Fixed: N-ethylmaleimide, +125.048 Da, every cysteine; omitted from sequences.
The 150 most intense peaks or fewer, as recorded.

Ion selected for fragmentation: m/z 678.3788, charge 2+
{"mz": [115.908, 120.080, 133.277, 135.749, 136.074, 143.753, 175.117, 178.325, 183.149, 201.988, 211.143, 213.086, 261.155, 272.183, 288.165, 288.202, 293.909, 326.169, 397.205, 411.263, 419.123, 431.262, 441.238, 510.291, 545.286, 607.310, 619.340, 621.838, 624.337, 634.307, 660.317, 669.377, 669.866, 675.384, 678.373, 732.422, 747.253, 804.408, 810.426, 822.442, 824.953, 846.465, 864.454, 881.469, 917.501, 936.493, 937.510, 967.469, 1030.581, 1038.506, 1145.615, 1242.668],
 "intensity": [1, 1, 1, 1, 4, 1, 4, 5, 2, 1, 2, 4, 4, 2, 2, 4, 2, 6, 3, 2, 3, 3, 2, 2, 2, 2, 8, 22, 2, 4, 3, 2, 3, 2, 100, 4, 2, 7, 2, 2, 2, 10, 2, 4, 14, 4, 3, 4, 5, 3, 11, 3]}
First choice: LPDLANLTTEIR, secure, 99%
Calculated mass: 1354.7456 Da
Precursor error: -1.9 ppm
Explained intensity: 73%
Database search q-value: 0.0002
Order not fixed by the main ion series: T8-E10
Peak labels:
ion	m/z
y1	175.12
y2	288.20
y5	619.34
y6	732.42
y7	846.47
y8	917.50
y9	1030.58
y10	1145.62
y11	1242.67
y11(2+)	621.84
b2	211.14
b3	326.17
b5	510.29
b6	624.34
b6-NH3	607.31
a2	183.15
prec-H2O(2+)	669.38
prec-NH3(2+)	669.87
prec(2+)	678.37
internal PD	213.09
internal PDLA	397.21

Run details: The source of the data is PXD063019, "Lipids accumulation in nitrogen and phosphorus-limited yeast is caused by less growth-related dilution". Organisms in this study: Yarrowia lipolytica and Rhodotorula toruloides. Conditions of this sample: strain: IFO0880; material: cells; method: label-free data-dependent acquisition, Orbitrap Fusion Lumos. The peptides come from proteins digested with trypsin. Fragmentation = HCD.